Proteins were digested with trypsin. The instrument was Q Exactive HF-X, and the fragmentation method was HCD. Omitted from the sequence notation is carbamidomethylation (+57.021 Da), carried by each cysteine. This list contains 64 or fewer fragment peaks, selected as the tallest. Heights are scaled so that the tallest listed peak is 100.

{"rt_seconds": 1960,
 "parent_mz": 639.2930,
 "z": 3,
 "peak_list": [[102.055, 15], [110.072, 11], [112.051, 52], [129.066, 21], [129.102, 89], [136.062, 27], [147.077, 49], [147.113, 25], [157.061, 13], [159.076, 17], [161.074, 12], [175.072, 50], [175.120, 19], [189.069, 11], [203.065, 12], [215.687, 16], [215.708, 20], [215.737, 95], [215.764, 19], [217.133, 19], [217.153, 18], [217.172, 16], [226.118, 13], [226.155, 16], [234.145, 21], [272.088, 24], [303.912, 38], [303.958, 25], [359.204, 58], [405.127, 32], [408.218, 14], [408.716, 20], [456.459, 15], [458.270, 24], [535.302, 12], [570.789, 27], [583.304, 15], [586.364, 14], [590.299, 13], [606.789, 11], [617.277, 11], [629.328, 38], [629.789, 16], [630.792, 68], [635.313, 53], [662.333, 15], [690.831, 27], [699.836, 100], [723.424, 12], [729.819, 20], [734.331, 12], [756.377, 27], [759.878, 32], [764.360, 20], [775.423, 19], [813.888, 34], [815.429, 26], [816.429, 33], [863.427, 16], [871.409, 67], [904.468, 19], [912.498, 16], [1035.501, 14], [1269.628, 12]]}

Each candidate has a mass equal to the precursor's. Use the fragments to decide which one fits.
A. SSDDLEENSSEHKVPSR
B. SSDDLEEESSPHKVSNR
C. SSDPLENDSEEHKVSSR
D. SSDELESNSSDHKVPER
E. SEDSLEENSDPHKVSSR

Answer: A
Matched ions (b and y): 14 for A, 10 for B, 4 for C, 4 for D and 1 for E.

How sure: 0.99
Fragment assignments:
m/z 102.055: imm. E
m/z 110.072: imm. H
m/z 147.077: a2+
m/z 157.061: b2-H2O+
m/z 175.072: b2+
m/z 175.120: y1+
m/z 272.088: b3-H2O+
m/z 359.204: y3+
m/z 405.127: b4+
m/z 458.270: y4+
m/z 570.789: y10++
m/z 586.364: y5+
m/z 635.313: y11++
m/z 690.831: y12-H2O++
m/z 699.836: y12++
m/z 723.424: y6+
m/z 756.377: y13++
m/z 813.888: y14++
m/z 871.409: y15++
m/z 1269.628: y11+